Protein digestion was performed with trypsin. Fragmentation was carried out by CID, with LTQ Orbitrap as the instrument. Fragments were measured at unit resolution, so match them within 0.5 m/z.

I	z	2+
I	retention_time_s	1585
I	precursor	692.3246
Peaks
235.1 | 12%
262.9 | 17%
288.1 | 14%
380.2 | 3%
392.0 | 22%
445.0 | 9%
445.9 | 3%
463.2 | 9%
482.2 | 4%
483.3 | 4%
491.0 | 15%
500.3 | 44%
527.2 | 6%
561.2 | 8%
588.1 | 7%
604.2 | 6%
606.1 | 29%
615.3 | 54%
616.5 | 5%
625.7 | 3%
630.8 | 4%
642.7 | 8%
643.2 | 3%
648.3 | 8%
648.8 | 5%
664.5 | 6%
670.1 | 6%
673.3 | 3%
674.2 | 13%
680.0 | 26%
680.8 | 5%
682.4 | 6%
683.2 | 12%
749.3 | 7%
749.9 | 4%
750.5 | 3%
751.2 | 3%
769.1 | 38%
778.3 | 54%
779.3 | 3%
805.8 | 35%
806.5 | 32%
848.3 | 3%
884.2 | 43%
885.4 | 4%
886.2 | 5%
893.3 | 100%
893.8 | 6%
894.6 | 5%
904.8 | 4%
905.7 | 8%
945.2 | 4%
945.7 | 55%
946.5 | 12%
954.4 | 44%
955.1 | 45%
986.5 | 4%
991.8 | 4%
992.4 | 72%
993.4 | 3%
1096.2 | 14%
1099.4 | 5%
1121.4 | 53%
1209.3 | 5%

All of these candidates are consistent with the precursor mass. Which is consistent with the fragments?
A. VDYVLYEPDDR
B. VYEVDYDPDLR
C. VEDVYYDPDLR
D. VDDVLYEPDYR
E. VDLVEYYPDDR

B; VYEVDYDPDLR. Per candidate, the matched b and y ions number 3 for A, 17 for B, 10 for C, 3 for D and 2 for E.

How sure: very high, 99%
Peak annotations:
ion	m/z
y2	288.1
y4	500.3
y5	615.3
y6	778.3
y7	893.3
y8	992.4
y9	1121.4
y9(2+)	561.2
y10(2+)	642.7
b2	262.9
b3	392.0
b4	491.0
b5	606.1
b6	769.1
b7	884.2
b9	1096.2
b10	1209.3
y4-18	482.2
b5-18	588.1
b6-18	751.2
a2	235.1
a4	463.2
prec-18(2+)	683.2
y5 iso1	616.5
y6 iso1	779.3
y8 iso1	993.4